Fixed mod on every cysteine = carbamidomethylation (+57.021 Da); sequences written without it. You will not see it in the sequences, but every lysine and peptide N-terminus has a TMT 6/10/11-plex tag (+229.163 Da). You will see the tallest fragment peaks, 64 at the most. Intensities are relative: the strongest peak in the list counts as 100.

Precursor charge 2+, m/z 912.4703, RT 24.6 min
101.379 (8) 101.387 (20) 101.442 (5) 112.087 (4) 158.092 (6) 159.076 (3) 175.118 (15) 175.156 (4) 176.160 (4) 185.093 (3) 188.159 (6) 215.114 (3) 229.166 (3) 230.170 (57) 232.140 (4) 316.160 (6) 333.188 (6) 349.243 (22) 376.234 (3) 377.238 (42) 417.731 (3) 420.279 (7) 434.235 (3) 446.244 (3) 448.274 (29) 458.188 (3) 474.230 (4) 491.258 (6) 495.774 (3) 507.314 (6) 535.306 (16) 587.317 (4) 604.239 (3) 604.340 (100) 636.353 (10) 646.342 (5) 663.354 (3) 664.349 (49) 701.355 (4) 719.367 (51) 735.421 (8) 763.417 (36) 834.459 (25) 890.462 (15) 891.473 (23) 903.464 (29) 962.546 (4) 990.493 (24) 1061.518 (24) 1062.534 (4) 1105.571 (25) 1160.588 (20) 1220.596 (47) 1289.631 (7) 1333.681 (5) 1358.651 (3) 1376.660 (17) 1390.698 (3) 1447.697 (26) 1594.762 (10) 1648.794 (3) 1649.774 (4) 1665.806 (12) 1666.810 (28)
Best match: FASEVAGVDDLGTTGR, 0.99
Modified residues: only the fixed ones; Mass error: -0.2 ppm; Protein match: NADH-ubiquinone oxidoreductase 75 kDa subunit, mitochondrial (NDUFS1, A0A8V1AA37); Protein positions: 243-258
Fragment ions: R-NH3 immonium (112.09) | y1-NH3 (158.09) | AS internal (159.08) | y1 (175.12) | y2-NH3 (215.11) | cleaved tag (230.17) | y2 (232.14) | y3-NH3 (316.16) | y3 (333.19) | a1 (349.24) | b1 (377.24) | a2 (420.28) | y4 (434.24) | b2 (448.27) | y5-NH3 (474.23) | y5 (491.26) | a3 (507.31) | b3 (535.31) | y6-NH3 (587.32) | y6 (604.34) | a4 (636.35) | b4-H2O (646.34) | b4 (664.35) | y7-H2O (701.36) | y7 (719.37) | a5 (735.42) | b5 (763.42) | b6 (834.46) | b7 (891.47) | prec-H2O^2 (903.46) | y11 (1061.52) | b9 (1105.57) | y12 (1160.59) | b10 (1220.60) | y13 (1289.63) | b11 (1333.68) | y14-H2O (1358.65) | y14 (1376.66) | b12 (1390.70) | y15 (1447.70)

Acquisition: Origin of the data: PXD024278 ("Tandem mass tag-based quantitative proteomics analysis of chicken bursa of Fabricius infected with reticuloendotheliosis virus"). The biological source of the sample is Gallus gallus. Sample conditions: strain: specific-pathogen-free chicken; material: bursa of Fabricius; fraction: 5. Proteolysis was carried out with trypsin. Setup: Q Exactive Plus, HCD.